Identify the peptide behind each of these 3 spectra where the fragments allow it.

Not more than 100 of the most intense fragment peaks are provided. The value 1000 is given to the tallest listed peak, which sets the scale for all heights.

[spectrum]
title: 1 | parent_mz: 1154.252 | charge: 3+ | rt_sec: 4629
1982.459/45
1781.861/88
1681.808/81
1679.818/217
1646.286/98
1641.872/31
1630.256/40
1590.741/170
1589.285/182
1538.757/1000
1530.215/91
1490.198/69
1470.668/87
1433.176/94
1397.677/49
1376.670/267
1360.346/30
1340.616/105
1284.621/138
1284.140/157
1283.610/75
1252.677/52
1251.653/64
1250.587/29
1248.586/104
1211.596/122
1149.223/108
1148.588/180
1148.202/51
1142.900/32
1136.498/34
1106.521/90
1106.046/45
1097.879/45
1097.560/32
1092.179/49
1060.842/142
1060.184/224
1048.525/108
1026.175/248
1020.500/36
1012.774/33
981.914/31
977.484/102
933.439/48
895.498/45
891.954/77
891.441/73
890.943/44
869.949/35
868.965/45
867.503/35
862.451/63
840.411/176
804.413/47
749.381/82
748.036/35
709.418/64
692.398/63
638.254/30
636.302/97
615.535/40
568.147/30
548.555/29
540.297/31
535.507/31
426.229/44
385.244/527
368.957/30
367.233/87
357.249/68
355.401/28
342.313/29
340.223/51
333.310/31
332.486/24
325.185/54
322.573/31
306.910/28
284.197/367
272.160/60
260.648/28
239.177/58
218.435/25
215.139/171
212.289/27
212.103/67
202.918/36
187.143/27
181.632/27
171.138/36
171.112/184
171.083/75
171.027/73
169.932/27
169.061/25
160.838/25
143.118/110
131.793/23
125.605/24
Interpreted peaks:
143.118  a2
171.112  b2
187.143  internal LT-CO
212.103  internal PN
215.139  internal LT
284.197  b3
325.185  internal PNL
357.249  a4
367.233  b4-H2O
385.244  b4
636.302  y5
692.398  b7-NH3
709.418  b7
749.381  y6
840.411  y14²⁺
867.503  a8
890.943  y15²⁺
891.441  y15²⁺ M+1
895.498  b8
977.484  y8
1048.525  y9
1148.588  precursor-NH3³⁺
1211.596  y10
1283.610  y22²⁺
1340.616  y11
1376.670  y23²⁺
1530.215  y26-NH3²⁺
1538.757  y26²⁺
1589.285  y27²⁺
1679.818  y14
Putative peptide: GILTPNLWAERPFGQTPIEEYADILMQTEK - 0.90
Molecular formula: C157H242N38O48S

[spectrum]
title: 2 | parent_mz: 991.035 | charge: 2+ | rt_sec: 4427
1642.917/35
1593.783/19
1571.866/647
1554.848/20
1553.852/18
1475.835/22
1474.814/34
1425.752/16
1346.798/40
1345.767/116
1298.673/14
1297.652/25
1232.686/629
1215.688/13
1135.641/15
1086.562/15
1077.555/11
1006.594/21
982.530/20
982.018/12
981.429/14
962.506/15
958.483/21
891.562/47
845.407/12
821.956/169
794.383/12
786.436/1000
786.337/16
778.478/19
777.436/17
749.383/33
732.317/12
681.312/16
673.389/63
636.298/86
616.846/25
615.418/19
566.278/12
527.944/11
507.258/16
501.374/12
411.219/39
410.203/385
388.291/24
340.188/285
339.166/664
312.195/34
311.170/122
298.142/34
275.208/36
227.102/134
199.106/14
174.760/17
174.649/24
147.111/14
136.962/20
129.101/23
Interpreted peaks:
129.101  y1-H2O
147.111  y1
199.106  internal PE-CO
227.102  internal PE
275.208  y2
298.142  internal APE
311.170  a4
339.166  b4
340.188  internal PEL
388.291  y3
410.203  b5
501.374  y4
507.258  b6
566.278  internal PELPE
615.418  y5
616.846  y10²⁺
636.298  b7
673.389  y11²⁺
681.312  internal PELPED
732.317  internal PEDLYN
749.383  b8
777.436  y13-H2O²⁺
778.478  y6
786.436  y13²⁺
821.956  y14²⁺
891.562  y7
982.530  precursor-NH3²⁺
1006.594  y8
1135.641  y9
1232.686  y10
1345.767  y11
1474.814  y12
1553.852  y13-H2O
1554.848  y13-NH3
1571.866  y13
1593.783  b15
1642.917  y14
Putative peptide: AN[-17.0265]GLAPELPEDLYNLIKK - 0.70

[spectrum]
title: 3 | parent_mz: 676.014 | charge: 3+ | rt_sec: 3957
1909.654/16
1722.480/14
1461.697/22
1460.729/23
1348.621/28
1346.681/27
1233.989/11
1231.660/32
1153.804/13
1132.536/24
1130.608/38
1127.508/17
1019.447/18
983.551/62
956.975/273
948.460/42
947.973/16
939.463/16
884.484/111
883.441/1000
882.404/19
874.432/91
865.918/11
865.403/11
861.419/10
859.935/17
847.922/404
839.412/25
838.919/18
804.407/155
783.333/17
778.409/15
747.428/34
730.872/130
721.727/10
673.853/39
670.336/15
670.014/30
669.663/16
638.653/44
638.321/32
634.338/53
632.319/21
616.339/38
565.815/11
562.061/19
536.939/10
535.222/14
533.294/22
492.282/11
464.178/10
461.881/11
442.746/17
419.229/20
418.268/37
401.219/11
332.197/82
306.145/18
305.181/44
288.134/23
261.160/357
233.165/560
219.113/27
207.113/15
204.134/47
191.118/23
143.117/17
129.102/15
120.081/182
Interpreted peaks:
120.081  immonium F
129.102  y1-H2O
191.118  internal FA-CO
204.134  y2
219.113  internal FA
233.165  a2
261.160  b2
288.134  internal FAS-H2O
305.181  y3
306.145  internal FAS
332.197  b3
401.219  b4-H2O
418.268  y4
419.229  b4
442.746  y8²⁺
464.178  internal SFND
492.282  y9²⁺
533.294  y5
565.815  y10²⁺
616.339  y11²⁺
634.338  y6
638.321  y17³⁺
638.653  y17³⁺ M+1
670.014  precursor-H2O³⁺
670.336  precursor-NH3³⁺
673.853  y12²⁺
730.872  y13²⁺
747.428  y7
804.407  y14²⁺
838.919  y15-H2O²⁺
839.412  y15-NH3²⁺
847.922  y15²⁺
861.419  b15²⁺
874.432  y16-H2O²⁺
883.441  y16²⁺
884.484  y8
947.973  y17-H2O²⁺
948.460  y17-NH3²⁺
956.975  y17²⁺
983.551  y9
1130.608  y10
1231.660  y11
1346.681  y12
1460.729  y13
Putative peptide: IFASFNDTFVHITDLTGK - 0.99
Molecular formula: C94H140N22O28

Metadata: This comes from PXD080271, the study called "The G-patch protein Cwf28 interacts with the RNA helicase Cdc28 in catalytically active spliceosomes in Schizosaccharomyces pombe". Sample origin: Schizosaccharomyces pombe. The peptides result from digestion with trypsin. Spectra were recorded on LTQ Orbitrap Elite using HCD fragmentation.